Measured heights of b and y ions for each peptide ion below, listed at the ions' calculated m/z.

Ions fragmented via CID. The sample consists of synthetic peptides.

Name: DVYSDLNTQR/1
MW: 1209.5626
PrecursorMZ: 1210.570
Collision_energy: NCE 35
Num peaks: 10
404.225 10 y3
518.268 20 y4
580.225 20 b5
631.352 779 y5
693.309 20 b6
746.379 40 y6
833.411 20 y7
908.400 30 b8
996.474 50 y8
1095.543 999 y9

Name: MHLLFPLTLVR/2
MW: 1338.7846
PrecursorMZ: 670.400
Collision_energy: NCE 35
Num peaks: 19
269.107 549 b2
382.191 729 b3
387.271 20 y3
477.267 20 b8²⁺
488.319 30 y4
495.275 410 b4
533.810 10 b9²⁺
601.403 20 y5
604.879 280 y10²⁺
642.343 769 b5
698.456 959 y6
739.396 20 b6
845.524 999 y7
852.480 20 b7
953.528 10 b8
958.608 819 y8
1071.693 929 y9
1165.680 40 b10
1208.751 10 y10

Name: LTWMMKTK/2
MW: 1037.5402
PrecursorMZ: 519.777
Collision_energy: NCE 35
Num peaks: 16
215.139 170 b2
248.160 60 y2
376.255 70 y3
396.201 10 b6²⁺
401.218 80 b3
412.712 769 y6²⁺
446.725 30 b7²⁺
463.235 470 y7²⁺
507.296 300 y4
532.259 40 b4
638.336 400 y5
663.299 60 b5
791.394 40 b6
824.416 999 y6
892.442 110 b7
925.463 110 y7

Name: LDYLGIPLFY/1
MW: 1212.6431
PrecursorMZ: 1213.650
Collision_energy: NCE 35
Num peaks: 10
539.286 999 y4
562.287 70 b5
652.370 30 y5
675.371 250 b6
709.392 30 y6
772.424 40 b7
822.476 40 y7
885.508 110 b8
985.539 30 y8
1032.576 440 b9